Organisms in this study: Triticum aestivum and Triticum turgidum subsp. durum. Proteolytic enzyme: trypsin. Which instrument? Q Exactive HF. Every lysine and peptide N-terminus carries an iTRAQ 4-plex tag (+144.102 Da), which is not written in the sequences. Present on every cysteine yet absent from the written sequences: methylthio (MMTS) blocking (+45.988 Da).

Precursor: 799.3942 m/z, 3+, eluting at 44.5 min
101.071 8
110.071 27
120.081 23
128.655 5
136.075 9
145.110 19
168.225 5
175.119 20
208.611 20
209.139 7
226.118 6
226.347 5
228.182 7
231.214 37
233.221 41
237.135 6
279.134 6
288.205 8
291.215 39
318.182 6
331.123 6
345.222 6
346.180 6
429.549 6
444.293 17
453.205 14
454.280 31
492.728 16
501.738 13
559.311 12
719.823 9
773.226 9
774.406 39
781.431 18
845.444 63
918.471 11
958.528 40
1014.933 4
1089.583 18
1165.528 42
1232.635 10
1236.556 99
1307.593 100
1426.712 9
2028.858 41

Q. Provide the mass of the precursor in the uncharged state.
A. That works out to 2395.161 Da: (m/z − 1.00728) × 3.

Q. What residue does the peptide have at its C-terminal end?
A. Arginine [R].

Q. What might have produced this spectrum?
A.
- ADRDESSPYAAMLASQDVAVR (0.99)

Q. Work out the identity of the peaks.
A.
175.119 → y1
345.222 → y3
444.293 → y4
559.311 → y5
774.406 → y7
845.444 → y8
958.528 → y9
1089.583 → y10
453.205 → b7²⁺
501.738 → b8²⁺
1165.528 → b9
1236.556 → b10
1307.593 → b11
719.823 → b12²⁺
492.728 → b8-H2O²⁺
331.123 → internal SQD
101.071 → imm Q
136.075 → imm Y
145.110 → whole tag

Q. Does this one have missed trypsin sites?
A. missed=1; after R3.

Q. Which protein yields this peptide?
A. 30S ribosomal protein S11, chloroplastic (TRITD_2Av1G179640, A0A9R1NWH5, Triticum turgidum), residues 91 to 111; number of other genes with the same peptide: 1.

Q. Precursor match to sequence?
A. m/z (calc) = 799.3926; error = +2.0 ppm.